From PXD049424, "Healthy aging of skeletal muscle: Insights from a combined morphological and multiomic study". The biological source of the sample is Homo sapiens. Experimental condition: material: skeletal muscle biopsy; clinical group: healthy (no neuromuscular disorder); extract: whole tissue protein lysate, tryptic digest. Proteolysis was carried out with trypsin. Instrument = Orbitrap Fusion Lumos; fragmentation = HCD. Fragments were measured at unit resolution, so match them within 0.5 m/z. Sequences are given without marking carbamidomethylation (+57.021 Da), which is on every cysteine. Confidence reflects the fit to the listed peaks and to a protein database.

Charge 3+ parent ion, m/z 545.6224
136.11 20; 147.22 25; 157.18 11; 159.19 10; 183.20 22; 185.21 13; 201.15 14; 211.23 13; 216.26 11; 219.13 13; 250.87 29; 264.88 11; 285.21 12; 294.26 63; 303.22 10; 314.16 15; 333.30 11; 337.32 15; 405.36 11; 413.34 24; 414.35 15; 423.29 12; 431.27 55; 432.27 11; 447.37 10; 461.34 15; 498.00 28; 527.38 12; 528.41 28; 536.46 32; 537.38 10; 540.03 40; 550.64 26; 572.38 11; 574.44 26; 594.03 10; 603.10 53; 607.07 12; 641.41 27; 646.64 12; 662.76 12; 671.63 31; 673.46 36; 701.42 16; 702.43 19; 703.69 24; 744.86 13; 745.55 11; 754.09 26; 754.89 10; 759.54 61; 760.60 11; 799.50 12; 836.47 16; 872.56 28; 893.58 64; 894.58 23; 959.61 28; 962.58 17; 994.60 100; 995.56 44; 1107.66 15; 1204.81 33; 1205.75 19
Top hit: KTGGSPITGYHLEFK (very high, 99%)
Molecular formula: C75H115N19O22
Calculated monoisotopic mass: 1633.8464 Da
Taxon: Homo sapiens
Measured neutral mass: 1633.845 Da
Ions assigned:
- y(1), 147.22
- y(2), 294.26
- y(3), 423.29
- y(4), 536.46
- y(5), 673.46
- y(5)++, 337.32
- y(6), 836.47
- y(7), 893.58
- y(7)++, 447.37
- y(8), 994.60
- y(8)++, 498.00
- y(9), 1107.66
- y(10), 1204.81
- y(10)++, 603.10
- y(11)++, 646.64
- y(13)++, 703.69
- y(14)++, 754.09
- b(5), 431.27
- b(5)++, 216.26
- b(6), 528.41
- b(6)++, 264.88
- b(7), 641.41
- b(9), 799.50
- b(10), 962.58
- b(11)++, 550.64
- b(12)++, 607.07
- b(13)++, 671.63
- y(10)-H2O++, 594.03
- b(5)-H2O, 413.34
- y(3)-H2O or b(12)+++, 405.36
- precursor-H2O+++, 540.03
- imm Y, 136.11
- b(5) 13C, 432.27
- y(4) 13C, 537.38
- y(7) 13C, 894.58
- y(8) 13C, 995.56
- y(10) 13C, 1205.75